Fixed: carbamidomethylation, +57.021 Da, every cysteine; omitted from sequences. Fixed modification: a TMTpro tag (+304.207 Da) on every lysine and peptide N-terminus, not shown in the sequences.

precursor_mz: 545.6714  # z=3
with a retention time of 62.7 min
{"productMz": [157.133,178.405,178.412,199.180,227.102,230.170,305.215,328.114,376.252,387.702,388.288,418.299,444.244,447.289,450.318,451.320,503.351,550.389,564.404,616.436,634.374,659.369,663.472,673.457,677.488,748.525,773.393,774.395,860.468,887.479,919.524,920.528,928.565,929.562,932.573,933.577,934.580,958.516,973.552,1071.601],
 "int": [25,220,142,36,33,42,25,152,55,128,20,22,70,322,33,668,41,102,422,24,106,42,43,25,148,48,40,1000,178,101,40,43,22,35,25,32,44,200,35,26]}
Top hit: AAPDDLALLK, 0.99
Molecular formula: C62[13C]14H129N13[15N]4O21
Calculated mass: 1633.9900 Da
Mass error: +1.4 ppm
Matched intensity: 67%
Species: Homo sapiens
Peptide ends: one end was not made by the enzyme
Order taken from the database: P3-D4
Interpreted peaks:
305.215 whole tag
328.114 internal PDD
376.252 b1
447.289 b2
451.320 y1
564.404 y2
659.369 b4
677.488 y3
748.525 y4
774.395 b5
887.479 b6
958.516 b7
1071.601 b8

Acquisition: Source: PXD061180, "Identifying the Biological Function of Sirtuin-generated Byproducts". Organism of origin: Homo sapiens. Cleaved with trypsin. Fragmentation was carried out by HCD, with Orbitrap Fusion Lumos as the instrument.